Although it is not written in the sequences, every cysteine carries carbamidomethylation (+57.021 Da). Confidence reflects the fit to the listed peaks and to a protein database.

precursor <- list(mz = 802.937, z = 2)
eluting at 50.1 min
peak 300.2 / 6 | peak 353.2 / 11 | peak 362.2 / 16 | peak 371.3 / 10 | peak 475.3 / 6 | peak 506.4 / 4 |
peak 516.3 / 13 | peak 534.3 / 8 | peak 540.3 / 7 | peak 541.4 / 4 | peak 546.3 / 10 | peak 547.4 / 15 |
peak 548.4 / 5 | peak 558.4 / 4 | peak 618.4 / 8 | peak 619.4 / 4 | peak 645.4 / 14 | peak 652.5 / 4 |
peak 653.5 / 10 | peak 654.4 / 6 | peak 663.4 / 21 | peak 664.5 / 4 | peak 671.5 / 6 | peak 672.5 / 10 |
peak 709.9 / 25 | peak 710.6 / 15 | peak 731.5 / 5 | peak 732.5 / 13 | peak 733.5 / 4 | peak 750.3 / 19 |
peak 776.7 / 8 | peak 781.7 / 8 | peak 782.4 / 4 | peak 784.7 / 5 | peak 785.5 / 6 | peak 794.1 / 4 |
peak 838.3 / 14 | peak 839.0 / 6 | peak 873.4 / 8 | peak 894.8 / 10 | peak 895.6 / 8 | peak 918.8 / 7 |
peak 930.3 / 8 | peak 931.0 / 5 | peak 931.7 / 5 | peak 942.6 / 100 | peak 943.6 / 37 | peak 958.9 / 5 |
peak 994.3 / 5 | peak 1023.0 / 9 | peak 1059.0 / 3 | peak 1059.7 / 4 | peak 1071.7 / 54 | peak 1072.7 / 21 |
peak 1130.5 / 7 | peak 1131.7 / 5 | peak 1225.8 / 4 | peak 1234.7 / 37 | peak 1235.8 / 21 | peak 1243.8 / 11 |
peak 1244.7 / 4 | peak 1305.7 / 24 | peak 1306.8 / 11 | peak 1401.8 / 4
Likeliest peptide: SVIAYEPIWAIGTGK (secure)
Elemental formula: C76H117N17O21 | Share of listed intensity explained: 69% | Peptide ends: one end was not made by the enzyme | Stretches of unproven order: S1-V2, P7-I8, G12-K15
Fragment ions:
300.2	b(3)
353.2	b(4)-18
362.2	y(4)
371.3	b(4)
475.3	y(5)
506.4	a(5)
516.3	b(5)-18
534.3	b(5)
546.3	y(6)
645.4	b(6)-18
653.5	y(12)(2+)
663.4	b(6)
664.5	b(6) 13C
709.9	y(13)(2+)
732.5	y(7)
733.5	y(7) 13C
794.1	prec-18(2+)
873.4	b(8)
942.6	y(9)
943.6	y(9) 13C
1059.7	b(9)
1071.7	y(10)
1072.7	y(10) 13C
1130.5	b(10)
1131.7	b(10) 13C
1225.8	b(11)-18
1234.7	y(11)
1235.8	y(11) 13C
1243.8	b(11)
1244.7	b(11) 13C
1305.7	y(12)
1306.8	y(12) 13C

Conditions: Sample source (organism): Bacillus subtilis subsp. subtilis str. 168. Sample conditions: strain: 168 trp+; material: cells (intracellular proteins); extract: Lys-C digest; method: LTQ Orbitrap Elite, CID. Fragmented by CID. MS2 resolution: low (0.5 m/z tolerance).